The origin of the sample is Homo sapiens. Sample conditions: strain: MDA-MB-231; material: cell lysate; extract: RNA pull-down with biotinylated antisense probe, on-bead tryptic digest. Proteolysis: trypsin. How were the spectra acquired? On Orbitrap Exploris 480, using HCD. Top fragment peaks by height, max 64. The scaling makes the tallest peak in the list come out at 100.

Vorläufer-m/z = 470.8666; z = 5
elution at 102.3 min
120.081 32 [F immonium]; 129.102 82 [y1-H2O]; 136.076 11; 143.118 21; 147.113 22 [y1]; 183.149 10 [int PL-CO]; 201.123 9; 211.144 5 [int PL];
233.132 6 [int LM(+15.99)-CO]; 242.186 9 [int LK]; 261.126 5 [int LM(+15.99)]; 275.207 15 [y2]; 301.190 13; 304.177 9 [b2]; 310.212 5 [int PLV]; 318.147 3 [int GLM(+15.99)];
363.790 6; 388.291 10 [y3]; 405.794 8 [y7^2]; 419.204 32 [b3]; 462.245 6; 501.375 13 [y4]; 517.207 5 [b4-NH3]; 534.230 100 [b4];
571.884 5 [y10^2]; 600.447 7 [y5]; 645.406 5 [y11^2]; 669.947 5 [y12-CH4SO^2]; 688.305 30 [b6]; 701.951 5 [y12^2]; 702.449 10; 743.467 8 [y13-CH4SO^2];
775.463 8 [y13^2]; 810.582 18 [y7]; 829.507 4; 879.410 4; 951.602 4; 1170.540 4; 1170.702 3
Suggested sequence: RFDDPGLM(+15.99)LM(+15.99)GFKPLVLLKK
Confidence: confident
Mods: oxidation on M8 and oxidation on M10
Theoretical neutral mass: 2349.2953 Da
Matched intensity: 84%
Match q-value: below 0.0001
Source protein: X-ray repair cross-complementing protein 6 (XRCC6, P12956)
Protein's organism: Homo sapiens
Precursor neutral mass: 2349.297 Da
Stretches of unproven order: R1-F2, P5-G6, G11-K13, P14-L15